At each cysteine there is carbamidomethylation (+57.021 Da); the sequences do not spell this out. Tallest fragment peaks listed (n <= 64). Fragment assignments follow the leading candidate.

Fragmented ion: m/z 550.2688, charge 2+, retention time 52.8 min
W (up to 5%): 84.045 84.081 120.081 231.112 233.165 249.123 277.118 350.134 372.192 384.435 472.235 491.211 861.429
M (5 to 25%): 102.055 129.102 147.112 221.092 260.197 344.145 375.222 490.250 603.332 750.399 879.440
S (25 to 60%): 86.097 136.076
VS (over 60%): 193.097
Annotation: 147.112 is y1; 260.197 is y2; 375.222 is y3; 490.250 is y4; 603.332 is y5; 750.399 is y6; 879.440 is y7; 221.092 is b2; 350.134 is b3; 129.102 is y1-H2O; 472.235 is y4-H2O; 861.429 is y7-H2O; 193.097 is a2; 249.123 is EF-CO internal; 277.118 is EF internal; 344.145 is IN(+0.98)D internal; 491.211 is FIN(+0.98)D internal; 84.045 is immonium E-H2O; 84.081 is immonium K-NH3; 86.097 is immonium L/I; 102.055 is immonium E; 120.081 is immonium F; 136.076 is immonium Y
Candidates:
1) GYEFIN(+0.98)DIK: 0.99
Elemental formula: C51H74N10O17
Cleavages seen: 7 of 8
Source protein: Elongation factor G (fusA, P0A6N0)

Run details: The biological source of the sample is Escherichia coli. Sample conditions: run type: fraction series; material: cells; pool: peptides of all growth temperatures (37°C and 42°C); extract: high pH reversed-phase peptide fraction. The peptides come from proteins digested with trypsin. The peptides were measured on Q Exactive.